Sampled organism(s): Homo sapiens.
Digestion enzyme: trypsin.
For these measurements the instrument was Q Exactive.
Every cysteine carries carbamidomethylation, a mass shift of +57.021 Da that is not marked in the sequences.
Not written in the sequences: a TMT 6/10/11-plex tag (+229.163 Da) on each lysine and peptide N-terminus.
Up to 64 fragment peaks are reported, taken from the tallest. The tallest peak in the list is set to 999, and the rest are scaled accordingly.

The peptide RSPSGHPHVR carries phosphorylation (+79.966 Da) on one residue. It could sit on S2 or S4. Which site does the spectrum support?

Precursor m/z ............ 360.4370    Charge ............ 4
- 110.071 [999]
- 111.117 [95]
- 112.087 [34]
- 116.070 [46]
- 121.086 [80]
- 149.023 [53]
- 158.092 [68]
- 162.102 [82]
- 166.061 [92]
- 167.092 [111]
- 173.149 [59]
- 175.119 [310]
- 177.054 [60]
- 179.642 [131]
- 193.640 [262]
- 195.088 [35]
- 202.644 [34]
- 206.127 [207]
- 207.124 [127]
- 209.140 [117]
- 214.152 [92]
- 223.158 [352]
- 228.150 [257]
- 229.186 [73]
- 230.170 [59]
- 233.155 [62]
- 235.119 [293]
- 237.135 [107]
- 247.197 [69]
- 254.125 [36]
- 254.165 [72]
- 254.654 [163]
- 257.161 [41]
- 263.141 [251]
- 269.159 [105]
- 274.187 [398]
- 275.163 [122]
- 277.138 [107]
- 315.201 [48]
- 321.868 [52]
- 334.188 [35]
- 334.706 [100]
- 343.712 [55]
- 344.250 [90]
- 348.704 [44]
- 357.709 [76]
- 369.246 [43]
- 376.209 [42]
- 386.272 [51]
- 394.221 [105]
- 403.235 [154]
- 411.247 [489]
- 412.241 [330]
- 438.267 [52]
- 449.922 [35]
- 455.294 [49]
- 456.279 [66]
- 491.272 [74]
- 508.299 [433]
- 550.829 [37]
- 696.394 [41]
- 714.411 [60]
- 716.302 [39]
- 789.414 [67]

A modification at S2 accounts for b2^2+ at 277.138 and y7 at 789.414, whereas one at S4 does not. Modification site S2, peptide RS(ph)PSGHPHVR.

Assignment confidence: 98%
Fragment annotation:
immonium H	110.071
y3	411.247
y4	508.299
y2	274.187
y1	175.119
internal HP	235.119
b1^2+	193.640
b2-98^2+	228.150
y3^2+	206.127
y4^2+	254.654
internal HP-28	207.124
internal HV-28	209.140
internal GH-28	167.092
b2^2+	277.138
internal HV	237.135
y3-17	394.221
y4-17	491.272
y1-17	158.092
y7	789.414
tag ion	230.170
b1	386.272
b2-98	455.294
b5-98^2+	348.704
b5-98	696.394
y2-17	257.161
internal PHV	334.188
internal GH	195.088
immonium R-17	112.087